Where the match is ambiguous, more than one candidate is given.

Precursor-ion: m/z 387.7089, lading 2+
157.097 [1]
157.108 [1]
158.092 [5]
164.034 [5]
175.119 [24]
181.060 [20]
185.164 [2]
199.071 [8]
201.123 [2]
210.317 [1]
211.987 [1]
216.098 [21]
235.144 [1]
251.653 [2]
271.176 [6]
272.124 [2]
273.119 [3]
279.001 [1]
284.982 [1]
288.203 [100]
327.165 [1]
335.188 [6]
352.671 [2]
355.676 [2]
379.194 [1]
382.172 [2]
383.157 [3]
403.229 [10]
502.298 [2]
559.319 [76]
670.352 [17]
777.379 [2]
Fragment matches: {"y1+ +R": 175.119, "y2+ +L": 288.203, "y3+ +D": 403.229, "y4+ +V": 502.298, "y4++": 251.653, "y5+ +G": 559.319, "b2+ +SQ": 216.098, "b3+ +G": 273.119, "y1-H2O+": 157.108, "y1-NH3+": 158.092, "y2-NH3+": 271.176, "y6-NH3+": 670.352, "y6-H2O++": 335.188, "b2-NH3+": 199.071, "parent-NH3++": 379.194, "internal-GV": 157.097, "internal-GVD": 272.124}
Interpretation: SQGVDLR (confident)
PTMs: none; Bonds covered: 5 of 6; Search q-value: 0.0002

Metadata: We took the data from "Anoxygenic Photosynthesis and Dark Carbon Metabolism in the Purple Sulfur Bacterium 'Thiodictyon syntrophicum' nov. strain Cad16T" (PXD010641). The sample is from Candidatus Thiodictyon syntrophicum str. Cad16. Conditions of this sample: strain: Cad16T; genome: GCA_002813775.1; material: cells from in situ dialysis bag culture; medium: autotrophic Pfennig's medium II; setting: Lake Cadagno chemocline, in situ. Cleaved with trypsin. MS/MS on Q Exactive, fragmentation by HCD.